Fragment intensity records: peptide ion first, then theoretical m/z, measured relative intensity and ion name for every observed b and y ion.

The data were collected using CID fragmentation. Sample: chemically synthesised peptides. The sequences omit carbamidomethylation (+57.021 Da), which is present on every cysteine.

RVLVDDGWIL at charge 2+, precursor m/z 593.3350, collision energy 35
- 245.186   12 [y2]
- 369.261   2 [b3]
- 468.329   4 [b4]
- 471.246   20 [b8²⁺]
- 527.788   100 [b9²⁺]
- 583.356   6 [b5]
- 698.383   1 [b6]
- 718.341   3 [y6]
- 755.405   2 [b7]
- 817.409   2 [y7]
- 941.484   47 [b8]
- 1054.568   8 [b9]

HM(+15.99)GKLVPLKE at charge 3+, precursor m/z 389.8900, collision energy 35
- 148.060   7 [y1]
- 235.613   8 [b4²⁺]
- 243.650   31 [y4²⁺]
- 276.155   10 [y2]
- 285.102   10 [b2]
- 292.155   26 [b5²⁺]
- 293.184   7 [y5²⁺]
- 342.123   53 [b3]
- 349.726   3 [y6²⁺]
- 413.773   1 [y7²⁺]
- 442.284   4 [y8²⁺]
- 446.757   18 [b8²⁺]
- 470.218   21 [b4]
- 486.292   100 [y4]
- 510.805   49 [b9²⁺]
- 515.802   11 [y9²⁺]
- 583.302   3 [b5]
- 585.361   9 [y5]
- 682.370   10 [b6]
- 698.445   2 [y6]
- 892.507   2 [b8]

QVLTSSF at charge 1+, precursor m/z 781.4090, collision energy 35
- 228.134   7 [b2]
- 253.118   8 [y2]
- 340.150   14 [y3]
- 341.218   36 [b3]
- 441.198   29 [y4]
- 442.266   40 [b4]
- 529.298   35 [b5]
- 554.282   76 [y5]
- 616.330   100 [b6]
- 653.350   4 [y6]

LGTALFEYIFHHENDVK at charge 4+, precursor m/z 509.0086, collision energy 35
- 171.113   4 [b2]
- 246.181   60 [y2]
- 343.198   6 [b4]
- 380.193   4 [y9³⁺]
- 434.547   30 [y10³⁺]
- 439.709   12 [y7²⁺]
- 456.282   14 [b5]
- 477.561   6 [y11³⁺]
- 513.244   4 [y8²⁺]
- 526.584   22 [y12³⁺]
- 558.275   2 [b14³⁺]
- 564.279   10 [y13³⁺]
- 569.786   22 [y9²⁺]
- 587.958   12 [y14³⁺]
- 596.618   88 [b15³⁺]
- 603.350   8 [b6]
- 604.294   4 [y5]
- 621.641   54 [y15³⁺]
- 629.641   4 [b16³⁺]
- 640.648   80 [y16³⁺]
- 651.317   100 [y10²⁺]
- 715.839   58 [y11²⁺]
- 732.393   6 [b7]
- 741.353   4 [y6]
- 779.888   2 [b13²⁺]
- 789.373   12 [y12²⁺]
- 845.915   8 [y13²⁺]
- 878.411   2 [y7]
- 881.433   2 [y14²⁺]
- 895.456   4 [b8]

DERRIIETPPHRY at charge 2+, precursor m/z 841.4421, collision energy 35
- 557.279   2 [b4]
- 563.306   2 [y9²⁺]
- 572.294   2 [y4]
- 641.357   4 [y10²⁺]
- 669.347   11 [y5]
- 670.363   3 [b5]
- 672.855   9 [b11²⁺]
- 719.407   49 [y11²⁺]
- 750.905   67 [b12²⁺]
- 770.394   25 [y6]
- 783.447   100 [b6]
- 899.437   2 [y7]
- 912.490   14 [b7]
- 1012.521   2 [y8]
- 1013.537   2 [b8]
- 1125.605   4 [y9]
- 1281.706   3 [y10]

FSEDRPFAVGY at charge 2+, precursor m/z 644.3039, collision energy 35
- 182.081   2 [y1]
- 235.108   3 [b2]
- 239.103   40 [y2]
- 338.171   11 [y3]
- 409.208   4 [y4]
- 475.722   9 [b8²⁺]
- 479.177   4 [b4]
- 525.256   100 [b9²⁺]
- 527.254   1 [y9²⁺]
- 553.767   64 [b10²⁺]
- 570.770   2 [y10²⁺]
- 635.278   31 [b5]
- 653.329   8 [y6]
- 732.331   1 [b6]
- 809.430   6 [y7]
- 879.400   12 [b7]
- 924.457   5 [y8]
- 950.437   37 [b8]
- 1049.505   100 [b9]
- 1053.500   9 [y9]
- 1106.526   11 [b10]
- 1140.532   2 [y10]

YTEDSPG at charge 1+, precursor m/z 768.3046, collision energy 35
- 394.161   2 [b3]
- 504.194   2 [y5]
- 509.188   6 [b4]
- 596.220   100 [b5]
- 605.241   1 [y6]
- 693.273   3 [b6]

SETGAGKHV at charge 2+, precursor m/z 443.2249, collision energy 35
- 217.082   39 [b2]
- 220.634   2 [y4²⁺]
- 255.145   20 [y2]
- 256.153   5 [y5²⁺]
- 284.664   3 [y6²⁺]
- 318.130   11 [b3]
- 335.188   100 [y7²⁺]
- 383.240   3 [y3]
- 384.685   32 [b8²⁺]
- 399.709   7 [y8²⁺]
- 511.299   8 [y5]
- 568.320   36 [y6]
- 631.305   4 [b7]
- 669.368   62 [y7]
- 768.363   5 [b8]

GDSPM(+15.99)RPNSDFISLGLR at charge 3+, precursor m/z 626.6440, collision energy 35
- 260.088   3 [b3]
- 288.203   4 [y2]
- 329.716   3 [y6²⁺]
- 345.224   40 [y3]
- 403.250   4 [y7²⁺]
- 436.190   2 [b8²⁺]
- 458.309   21 [y4]
- 460.764   2 [y8²⁺]
- 479.706   2 [b9²⁺]
- 504.176   4 [b5]
- 537.219   7 [b10²⁺]
- 545.341   100 [y5]
- 561.301   2 [y10²⁺]
- 609.828   17 [y11²⁺]
- 610.754   27 [b11²⁺]
- 658.425   91 [y6]
- 660.277   9 [b6]
- 667.296   62 [b12²⁺]
- 687.878   12 [y12²⁺]
- 710.812   14 [b13²⁺]
- 761.396   5 [y13²⁺]
- 767.354   19 [b14²⁺]
- 795.865   4 [b15²⁺]
- 805.493   18 [y7]
- 809.922   56 [y14²⁺]
- 852.406   4 [b16²⁺]
- 853.438   14 [y15²⁺]
- 871.373   1 [b8]
- 920.520   4 [y8]
- 958.405   1 [b9]
- 1007.552   2 [y9]
- 1073.432   2 [b10]
- 1220.500   2 [b11]

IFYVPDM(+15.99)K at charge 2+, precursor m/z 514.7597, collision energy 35
- 253.618   1 [y4²⁺]
- 261.160   43 [b2]
- 294.148   6 [y2]
- 384.683   4 [y6²⁺]
- 409.175   3 [y3]
- 424.223   29 [b3]
- 458.218   5 [y7²⁺]
- 506.228   75 [y4]
- 523.292   8 [b4]
- 605.296   21 [y5]
- 735.371   3 [b6]
- 768.360   100 [y6]
- 882.407   1 [b7]
- 915.428   5 [y7]

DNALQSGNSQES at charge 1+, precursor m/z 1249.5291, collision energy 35
- 414.198   2 [b4]
- 542.257   6 [b5]
- 564.226   1 [y5]
- 621.247   6 [y6]
- 629.289   6 [b6]
- 686.310   4 [b7]
- 708.279   51 [y7]
- 800.353   15 [b8]
- 836.338   40 [y8]
- 887.385   26 [b9]
- 949.422   25 [y9]
- 1015.444   28 [b10]
- 1020.459   16 [y10]
- 1134.502   8 [y11]
- 1144.487   100 [b11]

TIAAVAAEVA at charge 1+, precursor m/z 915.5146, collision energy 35
- 456.282   1 [b5]
- 527.319   2 [b6]
- 598.356   5 [b7]
- 727.398   42 [b8]
- 826.467   100 [b9]